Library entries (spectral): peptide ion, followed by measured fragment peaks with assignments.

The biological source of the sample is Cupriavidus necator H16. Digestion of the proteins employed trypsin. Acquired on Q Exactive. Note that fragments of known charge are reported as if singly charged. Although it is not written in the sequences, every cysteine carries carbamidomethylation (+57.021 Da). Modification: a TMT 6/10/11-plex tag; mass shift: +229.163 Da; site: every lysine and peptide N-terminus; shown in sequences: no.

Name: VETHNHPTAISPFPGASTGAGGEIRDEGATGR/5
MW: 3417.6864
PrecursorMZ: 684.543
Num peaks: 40
110.072 89 H immonium
155.083 197 internal-PG
175.120 91 y(1)
226.120 109 internal-PGA
230.172 194 cleaved tag
244.095 72 internal-GGE
376.278 128
460.251 156
473.332 69
570.304 85
590.292 78 y(6)
608.820 108 b(9)^2+
699.419 71
810.437 98 b(5)
831.402 110 y(18)^2+
909.555 141
947.495 291 b(6)
974.505 105 y(9)
996.587 67
1127.583 101 b(8)-H2O
1145.599 90 b(8)
1198.618 121 b(9)-H2O
1213.666 85
1288.629 69 y(13)
1301.722 81 a(10)
1306.689 77
1318.775 66
1329.719 190 b(10)
1345.653 289 y(14)
1350.769 123
1368.785 999
1398.738 622 b(11)-H2O
1416.749 208 b(11)
1446.700 170 y(15)
1513.805 173 b(12)
1533.731 229 y(16)
1604.767 105 y(17)
1632.875 97
1662.783 145
1758.843 419 y(19)
Estimated probability: 99%

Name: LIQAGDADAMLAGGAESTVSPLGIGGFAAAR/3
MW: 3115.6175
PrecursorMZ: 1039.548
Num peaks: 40
104.054 141 M immonium
120.082 39 F immonium
175.120 128 y(1)
183.150 45 internal-PL-CO
186.089 71 internal-AGG
201.089 63 internal-AE
211.146 38 internal-PL
230.172 91 cleaved tag
244.094 46 internal-AGD
258.110 43 internal-ADA
268.167 49 internal-PLG
315.132 50 internal-AGDA
317.195 44 y(3)
343.256 93 b(1)
388.233 37 y(4)
430.160 74
456.341 150 b(2)
584.400 275 b(3)
649.345 225 y(7)
655.438 177 b(4)
712.460 90 b(5)
819.450 134 y(9)
827.487 385 b(6)
898.525 167 b(7)
932.534 49 y(10)
1013.552 576 b(8)
1029.588 448 y(11)
1084.589 999 b(9)
1116.620 567 y(12)
1197.615 44 b(10)-H2O
1215.619 360
1215.630 157 b(10)
1316.732 95 y(14)
1328.714 268 b(11)
1399.751 156 b(12)
1403.767 151 y(15)
1456.766 48 b(13)
1514.785 38
1532.812 60 y(16)
1717.888 66 y(19)
Estimated probability: 99%

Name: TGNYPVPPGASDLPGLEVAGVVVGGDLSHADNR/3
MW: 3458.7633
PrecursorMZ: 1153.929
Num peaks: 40
110.073 32 H immonium
155.083 121 internal-PG
175.120 35 y(1)
230.172 58 cleaved tag
240.172 51
268.168 119 internal-LPG
272.137 31 y(2)-NH3
289.164 252 y(2)
323.173 53 internal-PPGA
351.205 35 internal-VPPG
397.211 213 internal-PGLE
475.228 40 y(4)
496.279 58 internal-PGLEV
502.285 135 b(3)
507.223 50
525.234 366 internal-PPGASD
610.323 85
612.287 32 y(5)
637.354 99 a(4)
638.316 128
665.349 351 b(4)
699.320 31 y(6)
762.401 125 b(5)
812.403 165 y(7)
833.477 258 a(6)
861.470 999 b(6)
984.451 57 y(9)
1034.519 58
1041.475 196 y(10)
1140.543 186 y(11)
1239.614 183 y(12)
1338.670 42 y(13)
1385.694 189 b(12)
1395.704 214 y(14)
1466.741 160 y(15)
1498.777 205 b(13)
1565.809 79 y(16)
1694.828 32
1961.991 42
2598.290 34
Estimated probability: 99%

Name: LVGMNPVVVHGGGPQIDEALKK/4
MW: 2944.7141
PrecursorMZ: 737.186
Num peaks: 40
110.072 404 H immonium
169.134 118
230.171 368 cleaved tag
343.256 127 b(1)
376.278 309 y(1)
393.236 88
442.325 129 b(2)
477.325 152
499.346 110 b(3)
506.320 208
578.374 327
630.387 188 b(4)
702.441 333
734.463 265
744.429 999 b(5)
815.526 360
841.484 272 b(6)
862.521 104
886.563 290
912.557 169 a(7)
917.659 96 y(4)
940.551 335 b(7)
957.600 141
1039.620 186 b(8)
1039.629 87
1046.701 273 y(5)
1138.688 126 b(9)
1161.727 168 y(6)
1346.737 98
1499.924 145 y(9)
1515.868 99
1556.946 110 y(10)
1613.967 213 y(11)
1670.989 770 y(12)
1790.037 95 y(13)-H2O
1808.047 875 y(13)
1907.114 170 y(14)
2006.183 103 y(15)
2945.725 566 precursor
2947.741 340
Estimated probability: 99%